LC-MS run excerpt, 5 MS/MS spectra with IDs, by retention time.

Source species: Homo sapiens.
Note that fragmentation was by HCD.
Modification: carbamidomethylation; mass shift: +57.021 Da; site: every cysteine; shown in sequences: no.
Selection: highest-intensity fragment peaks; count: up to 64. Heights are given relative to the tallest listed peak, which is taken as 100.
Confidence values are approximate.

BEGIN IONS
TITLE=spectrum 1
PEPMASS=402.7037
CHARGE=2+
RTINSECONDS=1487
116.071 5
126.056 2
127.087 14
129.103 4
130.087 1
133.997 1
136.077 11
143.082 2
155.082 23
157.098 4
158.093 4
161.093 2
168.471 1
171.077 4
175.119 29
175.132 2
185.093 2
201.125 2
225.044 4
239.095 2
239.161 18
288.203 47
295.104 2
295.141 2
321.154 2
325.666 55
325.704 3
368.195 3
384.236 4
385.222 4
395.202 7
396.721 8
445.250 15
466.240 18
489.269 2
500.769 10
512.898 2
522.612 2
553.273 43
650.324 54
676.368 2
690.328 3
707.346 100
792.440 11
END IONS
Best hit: PGPSAGYR [99%]
Ion assignments:
| m/z | ion |
|---|---|
| 127.087 | a_2 |
| 136.077 | imm. Y |
| 155.082 | b_2 |
| 157.098 | int(PS-CO) |
| 158.093 | y_1-NH3 |
| 175.119 | y_1 |
| 185.093 | int(PS) |
| 321.154 | b_4-H2O |
| 325.666 | y_6^2 |
| 395.202 | y_3 |
| 466.240 | y_4 |
| 553.273 | y_5 |
| 650.324 | y_6 |
| 707.346 | y_7 |

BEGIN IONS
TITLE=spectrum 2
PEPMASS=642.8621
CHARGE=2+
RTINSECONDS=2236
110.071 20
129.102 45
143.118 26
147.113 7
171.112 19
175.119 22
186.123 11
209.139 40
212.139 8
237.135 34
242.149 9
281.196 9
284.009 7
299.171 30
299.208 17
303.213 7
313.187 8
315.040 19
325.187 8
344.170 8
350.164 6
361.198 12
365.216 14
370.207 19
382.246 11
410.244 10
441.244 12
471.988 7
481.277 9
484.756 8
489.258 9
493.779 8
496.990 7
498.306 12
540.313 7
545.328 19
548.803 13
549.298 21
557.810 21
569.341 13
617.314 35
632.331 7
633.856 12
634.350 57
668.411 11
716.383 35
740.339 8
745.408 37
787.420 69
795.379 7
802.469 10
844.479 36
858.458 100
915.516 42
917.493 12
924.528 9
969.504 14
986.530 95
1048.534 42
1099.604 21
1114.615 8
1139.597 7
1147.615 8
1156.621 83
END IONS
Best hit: KGLQAAVQQWR [99%]
Ion assignments:
| m/z | ion |
|---|---|
| 143.118 | int(GL-CO) |
| 171.112 | int(GL) |
| 175.119 | y_1 |
| 186.123 | b_2 |
| 242.149 | int(LQ) |
| 281.196 | b_3-H2O |
| 299.171 | int(GLQ) |
| 299.208 | b_3 |
| 313.187 | int(LQA) |
| 344.170 | y_2-NH3 |
| 361.198 | y_2 |
| 370.207 | int(GLQA) |
| 410.244 | b_4-NH3 |
| 481.277 | b_5-NH3 |
| 489.258 | y_3 |
| 498.306 | b_5 |
| 569.341 | b_6 |
| 617.314 | y_4 |
| 633.856 | precursor-H2O^2 |
| 634.350 | precursor-NH3^2 |
| 668.411 | b_7 |
| 716.383 | y_5 |
| 787.420 | y_6 |
| 858.458 | y_7 |
| 924.528 | b_9 |
| 1099.604 | y_9 |
| 1139.597 | y_10-NH3 |
| 1156.621 | y_10 |

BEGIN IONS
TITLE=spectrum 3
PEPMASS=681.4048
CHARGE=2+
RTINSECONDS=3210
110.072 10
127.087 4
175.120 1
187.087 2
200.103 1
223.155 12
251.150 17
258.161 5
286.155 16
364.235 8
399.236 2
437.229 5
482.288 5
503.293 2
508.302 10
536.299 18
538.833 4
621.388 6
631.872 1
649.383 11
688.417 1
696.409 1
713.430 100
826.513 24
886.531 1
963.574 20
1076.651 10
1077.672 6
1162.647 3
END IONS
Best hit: VWLHIPILQSR [99%]
Ion assignments:
| m/z | ion |
|---|---|
| 110.072 | imm. H |
| 175.120 | y_1 |
| 223.155 | int(LH-CO) |
| 251.150 | int(LH) |
| 258.161 | a_2 |
| 286.155 | b_2 |
| 364.235 | int(LHI) |
| 399.236 | b_3 |
| 437.229 | int(WLH) |
| 482.288 | y_8^2 |
| 503.293 | y_4 |
| 508.302 | a_4 |
| 536.299 | b_4 |
| 538.833 | y_9^2 |
| 621.388 | a_5 |
| 631.872 | y_10^2 |
| 649.383 | b_5 |
| 696.409 | y_6-NH3 |
| 713.430 | y_6 |
| 826.513 | y_7 |
| 963.574 | y_8 |
| 1076.651 | y_9 |

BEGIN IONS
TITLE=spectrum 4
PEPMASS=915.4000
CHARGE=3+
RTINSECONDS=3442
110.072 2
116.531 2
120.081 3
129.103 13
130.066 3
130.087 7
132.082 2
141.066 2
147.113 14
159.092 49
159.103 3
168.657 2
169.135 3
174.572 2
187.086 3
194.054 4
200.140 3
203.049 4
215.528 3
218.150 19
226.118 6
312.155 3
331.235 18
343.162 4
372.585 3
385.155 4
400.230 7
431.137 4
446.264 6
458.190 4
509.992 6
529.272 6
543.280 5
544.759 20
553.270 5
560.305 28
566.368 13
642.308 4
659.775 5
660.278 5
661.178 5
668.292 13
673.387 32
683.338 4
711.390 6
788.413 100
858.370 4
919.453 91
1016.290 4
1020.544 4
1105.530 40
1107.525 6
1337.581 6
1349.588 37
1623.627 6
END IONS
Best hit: INFCQEECLRCEWMDLNDLAK [90%]
Ion assignments:
| m/z | ion |
|---|---|
| 120.081 | imm. F |
| 129.103 | y_1-H2O |
| 130.087 | y_1-NH3 |
| 147.113 | y_1 |
| 159.092 | imm. W |
| 200.140 | a_2 |
| 218.150 | y_2 |
| 331.235 | y_3 |
| 343.162 | int(DLN) |
| 446.264 | y_4 |
| 458.190 | int(DLND) |
| 543.280 | y_5-NH3 |
| 544.759 | y_9-NH3^2 |
| 553.270 | y_9^2 |
| 560.305 | y_5 |
| 673.387 | y_6 |
| 788.413 | y_7 |
| 919.453 | y_8 |
| 1105.530 | y_9 |

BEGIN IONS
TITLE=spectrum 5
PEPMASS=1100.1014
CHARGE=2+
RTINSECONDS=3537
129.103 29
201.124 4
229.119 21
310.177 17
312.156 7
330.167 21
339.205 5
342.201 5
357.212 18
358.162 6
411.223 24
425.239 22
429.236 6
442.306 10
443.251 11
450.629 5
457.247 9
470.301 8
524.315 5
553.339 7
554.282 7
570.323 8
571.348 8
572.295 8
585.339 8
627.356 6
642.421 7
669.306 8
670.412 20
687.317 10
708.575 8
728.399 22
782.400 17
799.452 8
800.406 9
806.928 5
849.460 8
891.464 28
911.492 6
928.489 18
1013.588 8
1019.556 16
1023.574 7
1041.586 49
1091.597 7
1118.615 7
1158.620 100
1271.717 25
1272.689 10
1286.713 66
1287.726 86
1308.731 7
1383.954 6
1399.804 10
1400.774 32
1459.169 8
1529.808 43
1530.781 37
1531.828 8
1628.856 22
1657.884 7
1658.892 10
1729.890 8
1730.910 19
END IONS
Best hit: KIDLTVEELPAVYTGLFYK [99%]
Ion assignments:
| m/z | ion |
|---|---|
| 129.103 | y_1-H2O |
| 201.124 | int(TV) |
| 229.119 | int(ID) |
| 310.177 | y_2 |
| 312.156 | int(DLT-H2O) |
| 330.167 | int(DLT) |
| 339.205 | b_3-H2O |
| 342.201 | int(IDL) |
| 357.212 | b_3 |
| 358.162 | int(VEE) |
| 411.223 | int(ELPA) |
| 429.236 | int(DLTV) |
| 442.306 | a_4 |
| 443.251 | int(IDLT) |
| 457.247 | y_3 |
| 470.301 | b_4 |
| 553.339 | b_5-H2O |
| 570.323 | y_4 |
| 571.348 | b_5 |
| 627.356 | y_5 |
| 642.421 | a_6 |
| 670.412 | b_6 |
| 728.399 | y_6 |
| 799.452 | b_7 |
| 806.928 | b_15-NH3^2 |
| 891.464 | y_7 |
| 928.489 | b_8 |
| 1013.588 | a_9 |
| 1023.574 | b_9-H2O |
| 1041.586 | b_9 |
| 1091.597 | precursor-NH3^2 |
| 1158.620 | y_10 |
| 1271.717 | y_11 |
| 1308.731 | b_12 |
| 1529.808 | y_13 |
| 1628.856 | y_14 |
| 1729.890 | y_15 |